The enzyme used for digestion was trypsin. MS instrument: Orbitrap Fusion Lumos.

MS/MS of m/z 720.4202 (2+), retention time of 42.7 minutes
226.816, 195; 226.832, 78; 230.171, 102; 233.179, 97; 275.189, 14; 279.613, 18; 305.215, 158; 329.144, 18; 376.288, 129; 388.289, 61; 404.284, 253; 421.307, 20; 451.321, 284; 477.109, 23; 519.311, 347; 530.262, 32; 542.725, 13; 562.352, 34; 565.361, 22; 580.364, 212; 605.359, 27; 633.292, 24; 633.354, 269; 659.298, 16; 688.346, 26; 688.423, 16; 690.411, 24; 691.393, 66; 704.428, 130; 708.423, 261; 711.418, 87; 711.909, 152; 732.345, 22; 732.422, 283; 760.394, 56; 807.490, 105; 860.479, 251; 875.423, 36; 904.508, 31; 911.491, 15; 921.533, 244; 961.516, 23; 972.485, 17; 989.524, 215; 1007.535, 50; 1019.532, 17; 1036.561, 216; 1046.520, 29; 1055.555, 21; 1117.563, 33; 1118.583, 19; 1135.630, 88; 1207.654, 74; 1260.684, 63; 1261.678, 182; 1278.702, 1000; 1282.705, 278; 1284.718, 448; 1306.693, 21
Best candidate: [TMTpro]-VDNVQEK[TMTpro] (almost certain, 99%)
PTMs: a TMTpro tag on the N-terminus and a TMTpro tag on K7
Theoretical neutral mass: 1438.8277 Da
Mass error: -1.3 ppm
Explained intensity: 54%
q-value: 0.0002
Peak annotations:
tag ion 305.215
int(DNV) 329.144
a1 376.288
b1 404.284
y1 451.321
b2 519.311
y2-H2O 562.352
y2 580.364
a3 605.359
b3 633.354
y3-H2O 690.411
y3-NH3 691.393
a4 704.428
y3 708.423
precursor-H2O²⁺ 711.418
precursor-NH3²⁺ 711.909
b4 732.422
y4 807.490
b5 860.479
y5-NH3 904.508
y5 921.533
b6 989.524
y6-NH3 1019.532
y6 1036.561